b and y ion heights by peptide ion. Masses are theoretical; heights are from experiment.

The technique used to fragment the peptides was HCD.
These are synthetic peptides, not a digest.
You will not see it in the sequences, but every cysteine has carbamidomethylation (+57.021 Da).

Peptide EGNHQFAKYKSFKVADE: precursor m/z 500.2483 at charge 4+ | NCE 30
148.060|100 y1+
187.071|7 b2+
263.087|23 y2+
398.198|2 y7++
429.231|3 y11+++
433.193|1 y4+
438.173|3 b4+
478.254|5 y12+++
520.940|2 y13+++
522.600|2 b13+++
543.777|4 y9++
555.623|5 b14+++
561.288|17 y5+
566.626|8 y14+++
579.302|9 b15+++
602.299|7 b10++
604.641|4 y15+++
607.824|9 y10++
617.644|22 b16+++
623.648|21 y16+++
643.343|10 y11++
708.356|7 y6+
716.877|3 y12++
719.349|4 b12++
783.397|2 b13++
784.337|2 b7+
795.388|8 y7+
832.931|2 b14++
868.449|4 b15++
923.483|2 y8+
1086.547|2 y9+

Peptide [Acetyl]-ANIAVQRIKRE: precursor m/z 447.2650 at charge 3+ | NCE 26
228.098|28 b2+
341.182|8 b3+
351.224|2 y5++
398.227|4 b7++
412.219|2 b4+
415.254|8 y6++
464.788|32 y7++
500.307|100 y8++
556.849|22 y9++
613.870|27 y10++

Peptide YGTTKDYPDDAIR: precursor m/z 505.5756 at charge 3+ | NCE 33
175.119|46 y1+
221.092|23 b2+
288.203|11 y2+
322.140|4 b3+
343.677|43 y6++
359.240|40 y3+
415.190|2 b7++
425.209|2 y7++
474.267|58 y4+
546.770|25 y9++
551.282|3 b5+
589.294|76 y5+
597.293|16 y10++
647.817|13 y11++
666.309|25 b6+
676.328|46 y12++
686.347|100 y6+
829.373|14 b7+
849.410|44 y7+
964.437|53 y8+
1092.532|10 y9+

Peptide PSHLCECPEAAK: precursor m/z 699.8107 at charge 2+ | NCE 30
147.113|40 y1+
185.092|4 b2+
218.150|46 y2+
289.187|47 y3+
322.151|48 b3+
418.230|5 y4+
435.235|30 b4+
442.673|6 b7++
515.282|44 y5+
555.721|24 b9++
591.239|8 b10++
595.266|7 b5+
607.768|96 y10++
651.284|48 y11++
675.313|29 y6+
724.308|17 b6+
804.356|20 y7+
884.339|37 b7+
964.386|100 y8+
1077.470|82 y9+
1110.434|16 b9+
1181.471|17 b10+
1252.509|15 b11+

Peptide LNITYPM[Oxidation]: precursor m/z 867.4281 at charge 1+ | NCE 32
166.053|8 y1+
228.134|22 b2+
263.106|100 y2+
341.218|5 b3+
426.169|12 y3+
442.266|4 b4+
605.329|3 b5+

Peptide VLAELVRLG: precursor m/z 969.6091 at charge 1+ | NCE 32
189.123|2 y2+
213.160|33 b2+
284.197|26 b3+
345.224|17 y3+
413.239|100 b4+
444.293|16 y4+
526.324|66 b5+
557.377|77 y5+
625.392|22 b6+
686.420|5 y6+
757.457|9 y7+
781.493|99 b7+
870.541|4 y8+
894.577|30 b8+

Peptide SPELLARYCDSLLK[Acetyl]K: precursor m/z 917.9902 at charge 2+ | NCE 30
147.113|30 y1+
185.092|4 b2+
314.135|14 b3+
317.218|100 y2+
427.219|8 b4+
430.302|33 y3+
540.303|5 b5+
603.285|5 b10++
630.419|41 y5+
646.801|23 b11++
703.343|7 b12++
761.427|14 y12++
767.441|5 b7+
844.937|6 b14++
874.474|8 y14++
1068.539|7 y8+
1205.562|62 b10+
1292.594|19 b11+
1295.678|18 y10+
1405.678|39 b12+
1518.762|77 b13+
1688.868|19 b14+

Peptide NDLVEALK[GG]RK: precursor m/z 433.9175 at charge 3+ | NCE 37
147.113|17 y1+
230.077|31 b2+
273.180|3 y3++
303.214|17 y2+
329.722|18 y4++
343.161|7 b3+
365.240|55 y5++
429.761|74 y6++
479.296|75 y7++
535.838|9 y8++
545.352|37 y3+
658.436|41 y4+
729.473|100 y5+
858.516|95 y6+
957.584|16 y7+

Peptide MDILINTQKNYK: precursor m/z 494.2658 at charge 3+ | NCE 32
147.113|22 y1+
247.075|65 b2+
310.176|11 y2+
360.159|15 b3+
391.214|5 y6++
424.219|20 y3+
448.235|35 y7++
473.243|4 b4+
504.777|57 y8++
552.314|29 y4+
561.319|76 y9++
586.311|5 b10++
617.861|26 y10++
675.375|47 y11++
680.373|19 y5+
700.370|2 b6+
781.420|36 y6+
895.463|100 y7+
1008.547|57 y8+
1121.631|16 y9+

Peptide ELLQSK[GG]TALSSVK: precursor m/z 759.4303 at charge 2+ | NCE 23
147.113|13 y1+
243.134|30 b2+
246.181|6 y2+
333.213|13 y3+
356.218|14 b3+
420.245|33 y4+
484.277|14 b4+
533.329|11 y5+
571.309|6 b5+
581.825|34 y10++
604.366|19 y6+
638.367|100 y11++
694.909|9 y12++
705.414|35 y7+
813.446|9 b6+
914.494|7 b7+
947.552|23 y8+
985.531|7 b8+
1034.584|82 y9+
1098.615|16 b9+
1162.643|44 y10+
1185.647|7 b10+
1272.679|3 b11+
1275.727|11 y11+
1371.748|7 b12+

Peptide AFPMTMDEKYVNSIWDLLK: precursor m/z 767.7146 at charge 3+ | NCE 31
147.113|36 y1+
219.113|40 b2+
260.197|31 y2+
316.166|9 b3+
373.281|34 y3+
488.308|25 y4+
548.254|10 b5+
674.387|60 y5+
689.890|9 y11++
754.411|18 y12++
787.471|20 y6+
811.925|19 y13++
874.503|34 y7+
877.445|22 y14++
927.969|100 y15++
988.546|62 y8+
993.489|41 y16++
1042.016|59 y17++
1087.615|35 y9+
1250.678|33 y10+
1378.773|7 y11+
1507.816|4 y12+
1622.842|3 y13+

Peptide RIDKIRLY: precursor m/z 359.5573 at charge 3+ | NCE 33
182.081|19 y1+
270.192|52 b2+
282.679|2 y4++
295.165|9 y2+
313.703|5 b5++
346.726|3 y5++
385.219|100 b3+
391.753|29 b6++
404.240|2 y6++
448.295|3 b7++
451.266|85 y3+
513.314|31 b4+
564.350|97 y4+
626.398|5 b5+
692.445|8 y5+
807.472|2 y6+

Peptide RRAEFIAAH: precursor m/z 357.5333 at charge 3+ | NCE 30
156.077|100 y1+
157.108|3 b2++
192.627|2 b3++
227.114|11 y2+
257.148|25 b4++
298.151|11 y3+
330.682|27 b5++
387.224|51 b6++
411.235|4 y4+
422.743|96 b7++
458.262|37 b8++
558.303|2 y5+
660.358|4 b5+
773.442|4 b6+
844.479|7 b7+

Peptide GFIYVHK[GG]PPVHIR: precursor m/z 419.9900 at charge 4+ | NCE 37
175.119|10 y1+
205.097|5 b2+
213.135|5 y3++
288.203|8 y2+
311.195|4 y5++
359.722|13 y6++
366.549|13 y8+++
399.572|3 y9+++
425.262|27 y3+
453.926|2 y10+++
480.791|8 y7++
524.330|7 y4+
549.320|10 y8++
598.854|2 y9++
621.383|27 y5+
680.386|1 y10++
718.436|100 y6+
960.574|13 y7+
1097.633|2 y8+